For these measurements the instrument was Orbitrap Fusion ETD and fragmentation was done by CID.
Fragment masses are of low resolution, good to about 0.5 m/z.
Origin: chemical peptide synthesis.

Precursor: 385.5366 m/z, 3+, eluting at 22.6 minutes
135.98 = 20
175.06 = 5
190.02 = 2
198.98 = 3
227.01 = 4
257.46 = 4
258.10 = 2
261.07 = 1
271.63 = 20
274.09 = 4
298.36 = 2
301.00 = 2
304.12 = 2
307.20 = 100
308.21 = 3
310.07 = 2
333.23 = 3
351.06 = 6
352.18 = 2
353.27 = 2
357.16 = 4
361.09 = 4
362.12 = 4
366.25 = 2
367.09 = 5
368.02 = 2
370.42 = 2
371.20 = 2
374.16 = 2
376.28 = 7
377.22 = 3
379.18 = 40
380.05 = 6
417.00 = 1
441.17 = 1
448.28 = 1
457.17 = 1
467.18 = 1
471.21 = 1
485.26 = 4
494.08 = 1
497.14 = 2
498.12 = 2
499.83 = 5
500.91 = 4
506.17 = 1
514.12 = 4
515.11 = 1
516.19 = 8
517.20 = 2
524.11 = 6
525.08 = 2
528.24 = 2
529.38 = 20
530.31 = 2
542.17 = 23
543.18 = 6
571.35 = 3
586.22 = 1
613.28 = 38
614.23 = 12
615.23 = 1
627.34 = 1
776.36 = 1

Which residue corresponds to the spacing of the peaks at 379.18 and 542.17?
The residue matching the gap of 162.99 is tyrosine (Y), residue mass 163.06.

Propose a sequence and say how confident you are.
PGSHYPEIVR
Conf.: 0.99

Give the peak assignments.
175.06 y1
274.09 y2
516.19 y4
613.28 y5
307.20 y5 2+
529.38 y9 2+
379.18 b4
190.02 b4 2+
542.17 b5
271.63 b5 2+
361.09 b4-H2O
135.98 imm Y
380.05 b4 isotope
517.20 y4 isotope
543.18 b5 isotope
614.23 y5 isotope

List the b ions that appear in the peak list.
b4 and b5.

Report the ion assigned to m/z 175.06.
Assignment for m/z 175.06: y1, i.e. the last residue (R), charge 1+.